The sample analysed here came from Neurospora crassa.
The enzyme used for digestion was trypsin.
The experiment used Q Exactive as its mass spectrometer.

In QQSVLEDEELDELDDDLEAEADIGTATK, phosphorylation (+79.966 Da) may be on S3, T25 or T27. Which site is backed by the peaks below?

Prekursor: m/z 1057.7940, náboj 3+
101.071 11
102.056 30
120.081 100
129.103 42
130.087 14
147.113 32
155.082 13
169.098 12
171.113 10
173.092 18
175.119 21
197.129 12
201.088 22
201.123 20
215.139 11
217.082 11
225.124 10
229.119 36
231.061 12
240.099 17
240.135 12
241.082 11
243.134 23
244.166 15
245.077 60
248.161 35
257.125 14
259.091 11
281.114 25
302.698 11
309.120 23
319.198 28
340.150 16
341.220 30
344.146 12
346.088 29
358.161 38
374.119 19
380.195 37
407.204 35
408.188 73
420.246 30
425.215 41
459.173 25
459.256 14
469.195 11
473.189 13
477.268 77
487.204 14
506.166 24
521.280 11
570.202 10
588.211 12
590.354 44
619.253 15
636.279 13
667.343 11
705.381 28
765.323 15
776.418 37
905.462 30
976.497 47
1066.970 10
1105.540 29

Modified at S3: QQS(ph)VLEDEELDELDDDLEAEADIGTATK. The evidence from y5 at 477.268, y6 at 590.354 and y10 at 976.497 fits S3 and not T25. y5 at 477.268, y6 at 590.354 and y10 at 976.497 can be matched with the modification on S3, but not with it on T27.

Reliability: 99%
Annotation: 101.071 -> a1, 102.056 -> imm(E), 129.103 -> y1-H2O, 130.087 -> y1-NH3, 147.113 -> y1, 155.082 -> internal TA-H2O, 171.113 -> internal IG, 173.092 -> internal TA, 201.088 -> internal EA, 201.123 -> internal LD-CO, 215.139 -> internal LE-CO, 217.082 -> internal ED-CO, 225.124 -> internal LE-H2O, 229.119 -> internal LD, 231.061 -> internal DD, 240.099 -> b2-NH3, 241.082 -> internal EE-H2O, 243.134 -> internal LE, 245.077 -> internal ED, 248.161 -> y2, 257.125 -> b2, 259.091 -> internal EE, 319.198 -> y3, 340.150 -> internal LED-H2O, 344.146 -> internal LDD, 346.088 -> internal DDD, 358.161 -> internal LED, 374.119 -> internal EDE, 380.195 -> y8-NH3^2+, 420.246 -> y4, 425.215 -> b4-H3PO4, 459.173 -> internal LDDD, 459.256 -> y5-H2O, 473.189 -> internal DELD, 477.268 -> y5, 487.204 -> internal LEDE, 506.166 -> b4-NH3, 590.354 -> y6, 619.253 -> b5-NH3, 636.279 -> b5, 667.343 -> b6-H3PO4, 705.381 -> y7, 765.323 -> b6, 776.418 -> y8, 905.462 -> y9, 976.497 -> y10, 1105.540 -> y11